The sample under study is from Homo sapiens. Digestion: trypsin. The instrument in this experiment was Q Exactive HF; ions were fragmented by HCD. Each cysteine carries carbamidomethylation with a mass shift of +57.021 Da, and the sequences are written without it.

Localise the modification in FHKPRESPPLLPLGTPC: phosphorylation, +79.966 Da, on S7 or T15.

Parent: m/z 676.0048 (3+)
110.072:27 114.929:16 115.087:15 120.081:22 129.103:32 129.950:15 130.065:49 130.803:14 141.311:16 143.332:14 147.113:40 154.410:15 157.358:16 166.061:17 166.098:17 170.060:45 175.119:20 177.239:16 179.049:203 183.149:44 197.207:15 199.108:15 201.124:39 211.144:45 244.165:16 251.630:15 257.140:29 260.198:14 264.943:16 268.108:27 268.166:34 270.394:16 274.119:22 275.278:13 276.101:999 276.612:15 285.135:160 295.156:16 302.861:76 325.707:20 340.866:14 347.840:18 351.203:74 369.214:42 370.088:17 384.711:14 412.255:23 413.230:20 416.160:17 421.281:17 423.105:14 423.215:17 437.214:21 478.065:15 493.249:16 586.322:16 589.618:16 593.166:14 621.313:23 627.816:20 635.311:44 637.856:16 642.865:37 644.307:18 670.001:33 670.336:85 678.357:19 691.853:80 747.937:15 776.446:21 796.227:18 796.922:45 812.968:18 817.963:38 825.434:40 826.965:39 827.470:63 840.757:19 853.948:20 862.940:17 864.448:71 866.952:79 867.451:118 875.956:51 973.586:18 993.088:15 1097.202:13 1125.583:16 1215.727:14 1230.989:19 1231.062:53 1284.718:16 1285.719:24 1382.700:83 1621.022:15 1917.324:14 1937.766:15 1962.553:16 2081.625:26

The modification resides on S7; written in full, FHKPRES(ph)PPLLPLGTPC. The assignment to S7 agrees with b(11)^2+ at 691.853, b(13)^2+ at 796.922 and b(11) at 1382.700, while the assignment to T15 does not.

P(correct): 0.99
Fragment assignments:
y(1) +C 179.049
y(2) +P 276.101
y(6) 644.307
b(2) +FH 285.135
b(3) +K 413.230
b(10)^2+ 635.311
b(11) +L 1382.700
b(11)^2+ 691.853
b(13)^2+ +PL 796.922
b(14)^2+ +G 825.434
b(15)^2+ +T 875.956
y(4)-18 416.160
b(7)-98 864.448
b(10)-98^2+ 586.322
b(11)-98 1284.718
b(11)-98^2+ 642.865
b(13)-98^2+ 747.937
b(14)-98^2+ 776.446
b(15)-98^2+ 826.965
b(15)-18^2+ 866.952
b(15)-17^2+ 867.451
a(2) 257.140
p-18^3+ 670.001
p-17^3+ 670.336
int(PL-28) 183.149
int(TP) 199.108
int(PL) 211.144
int(PLG) 268.166
int(PLGT) 369.214
int(PPLL) 421.281
immonium H 110.072
immonium F 120.081
b(15)-98^2+ isotope 827.470
b(11)-98 isotope 1285.719